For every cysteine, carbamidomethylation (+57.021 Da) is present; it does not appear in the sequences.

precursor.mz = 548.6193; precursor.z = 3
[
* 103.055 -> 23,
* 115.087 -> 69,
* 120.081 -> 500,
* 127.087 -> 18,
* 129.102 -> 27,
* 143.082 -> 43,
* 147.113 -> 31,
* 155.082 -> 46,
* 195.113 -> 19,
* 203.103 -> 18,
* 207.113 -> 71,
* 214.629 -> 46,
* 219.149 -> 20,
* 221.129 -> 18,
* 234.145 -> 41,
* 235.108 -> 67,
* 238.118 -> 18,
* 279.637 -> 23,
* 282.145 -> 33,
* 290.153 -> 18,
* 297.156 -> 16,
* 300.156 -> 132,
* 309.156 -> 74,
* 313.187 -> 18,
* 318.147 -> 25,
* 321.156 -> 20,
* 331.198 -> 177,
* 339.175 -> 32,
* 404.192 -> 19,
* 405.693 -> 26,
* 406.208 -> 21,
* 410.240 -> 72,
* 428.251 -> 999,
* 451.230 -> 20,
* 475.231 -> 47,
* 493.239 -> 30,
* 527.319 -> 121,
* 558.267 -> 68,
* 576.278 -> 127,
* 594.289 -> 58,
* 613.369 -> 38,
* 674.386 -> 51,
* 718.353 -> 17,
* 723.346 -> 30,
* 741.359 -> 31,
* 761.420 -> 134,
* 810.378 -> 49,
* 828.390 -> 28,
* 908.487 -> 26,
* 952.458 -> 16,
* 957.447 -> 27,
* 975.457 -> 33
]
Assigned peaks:
147.113,y1
234.145,y2
331.198,y3
428.251,y4
214.629,y4++
527.319,y5
674.386,y6
761.420,y7
908.487,y8
143.082,b2
297.156,b4
451.230,b6
129.102,y1-H2O
313.187,y3-H2O
410.240,y4-H2O
718.353,b9-H2O
952.458,b11-H2O
115.087,a2
127.087,int PG-CO
155.082,int PG
195.113,int PP
207.113,int FS-CO
235.108,int FS
282.145,int PPS
309.156,int PGPG
406.208,int PGPGP
493.239,int PGPGPS
120.081,imm. F
Putative peptide: AAPGPGPSTFSFVPPSK
Certainty: 0.99
PTMs: none
Elemental formula: C77H114N18O22
Mass error: +0.3 ppm
Intensity explained: 75%
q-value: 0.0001

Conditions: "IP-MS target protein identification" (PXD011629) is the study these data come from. Sample details: material: SDS-PAGE gel band of immunoprecipitate; treatment: immunoprecipitation with monoclonal antibody; extract: antibody pull-down, in-gel digest. Proteins were proteolysed with trypsin. Precursor fragmentation: HCD.